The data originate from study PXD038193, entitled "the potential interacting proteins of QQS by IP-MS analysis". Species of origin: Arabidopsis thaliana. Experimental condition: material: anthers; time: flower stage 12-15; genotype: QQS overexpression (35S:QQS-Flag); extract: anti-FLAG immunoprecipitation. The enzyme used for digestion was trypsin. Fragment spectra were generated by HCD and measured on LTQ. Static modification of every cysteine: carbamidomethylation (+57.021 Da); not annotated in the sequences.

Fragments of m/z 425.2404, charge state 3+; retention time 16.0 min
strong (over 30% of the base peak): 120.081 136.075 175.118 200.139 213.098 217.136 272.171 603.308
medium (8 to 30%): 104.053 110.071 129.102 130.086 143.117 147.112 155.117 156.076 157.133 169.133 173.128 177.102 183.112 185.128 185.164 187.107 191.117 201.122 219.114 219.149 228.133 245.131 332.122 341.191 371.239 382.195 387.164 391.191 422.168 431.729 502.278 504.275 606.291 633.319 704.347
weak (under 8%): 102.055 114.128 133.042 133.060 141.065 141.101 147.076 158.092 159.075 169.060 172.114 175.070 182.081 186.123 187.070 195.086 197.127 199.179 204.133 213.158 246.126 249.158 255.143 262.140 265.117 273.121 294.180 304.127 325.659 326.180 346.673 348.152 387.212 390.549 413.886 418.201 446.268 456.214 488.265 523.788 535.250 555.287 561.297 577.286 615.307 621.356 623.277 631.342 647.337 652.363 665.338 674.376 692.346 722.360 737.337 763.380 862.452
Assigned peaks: imm. H 110.07, y1-H2O 129.10, y1-NH3 130.09, y1 147.11, y2-H2O 186.12, y2-NH3 187.11, a2 200.14, y2 204.13, b2 228.13, y3 341.19, y6++ 346.67, y7++ 382.20, y8++ 431.73, y4 456.21, y9++ 488.27, y10++ 523.79, y5 555.29, y6 692.35, y7 763.38, y8 862.45
Call: NIAIVAHVDHGK, probability 0.99
Elemental formula: C56H92N18O16 | Explained intensity: 18% | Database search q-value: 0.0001 | Observed mass: 1272.699 Da
Another precursor seems to contribute: EGYMVPR (2+), giving y1 175.12, b2 187.07, y2 272.17, y3 371.24, y4 502.28, y5 665.34, y6 722.36